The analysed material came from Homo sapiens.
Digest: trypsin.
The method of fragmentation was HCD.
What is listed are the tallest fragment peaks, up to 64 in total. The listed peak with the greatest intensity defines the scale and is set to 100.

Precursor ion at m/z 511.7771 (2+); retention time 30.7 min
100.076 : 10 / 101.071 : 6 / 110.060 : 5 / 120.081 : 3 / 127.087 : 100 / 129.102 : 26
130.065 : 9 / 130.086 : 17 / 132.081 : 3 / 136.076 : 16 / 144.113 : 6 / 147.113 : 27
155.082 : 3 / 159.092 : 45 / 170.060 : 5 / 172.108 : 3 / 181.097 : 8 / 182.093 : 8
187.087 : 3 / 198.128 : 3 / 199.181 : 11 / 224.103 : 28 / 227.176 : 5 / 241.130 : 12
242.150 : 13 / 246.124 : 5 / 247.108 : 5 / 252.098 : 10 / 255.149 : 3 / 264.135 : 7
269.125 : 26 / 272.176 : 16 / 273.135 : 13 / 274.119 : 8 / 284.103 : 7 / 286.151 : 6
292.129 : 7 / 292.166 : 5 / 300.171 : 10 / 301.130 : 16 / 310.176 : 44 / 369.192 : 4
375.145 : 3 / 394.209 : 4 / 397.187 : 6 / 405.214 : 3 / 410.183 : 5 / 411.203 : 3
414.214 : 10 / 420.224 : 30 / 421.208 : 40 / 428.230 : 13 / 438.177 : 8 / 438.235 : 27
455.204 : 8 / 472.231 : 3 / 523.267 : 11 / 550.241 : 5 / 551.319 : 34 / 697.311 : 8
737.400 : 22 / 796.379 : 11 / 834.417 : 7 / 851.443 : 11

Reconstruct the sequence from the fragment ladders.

The precursor at m/z 511.7771 with charge 2+ has a neutral mass of 1021.540 Da.

The y series is read from the C-terminus and starts from water plus a proton (19.018):
y1 147.113: +128.095 = K
y2 310.176: +163.063 = Y
y3 438.235: +128.059 = Q
y4 551.319: +113.084 = L/I
y5 737.400: +186.081 = W
y6 851.443: +114.043 = N
End of the y ladder to MH+: 171.10 = K with the terminal +43.01

Series: b; read from: N-terminus; start: a proton (1.007):
b1 172.108: +171.101 = K with the terminal +43.01
b2 286.151: +114.043 = N
b3 472.231: +186.080 = W

The matched sequence, (+43.01)-KNWIQYK, has a theoretical mass of 1021.535 Da. The steps do not tell L from I, so the letters chosen there are not shown by the ladders.

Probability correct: 99%
Peaks accounted for: {"Q immonium": 101.071, "y(1)-H2O": 129.102, "y(1)-NH3": 130.086, "Y immonium": 136.076, "a(1)": 144.113, "y(1)": 147.113, "W immonium": 159.092, "b(1)": 172.108, "IQ internal": 242.150, "QY-CO internal": 264.135, "b(2)-NH3": 269.125, "WI-CO internal": 272.176, "NW-CO internal": 273.135, "b(2)": 286.151, "QY internal": 292.129, "y(2)-H2O": 292.166, "WI internal": 300.171, "NW internal": 301.130, "y(2)": 310.176, "IQY internal": 405.214, "NWI internal": 414.214, "y(3)-H2O": 420.224, "y(3)-NH3": 421.208, "WIQ internal": 428.230, "y(3)": 438.235, "b(3)-NH3": 455.204, "b(3)": 472.231, "y(4)": 551.319, "y(5)": 737.400, "y(6)-NH3": 834.417, "y(6)": 851.443}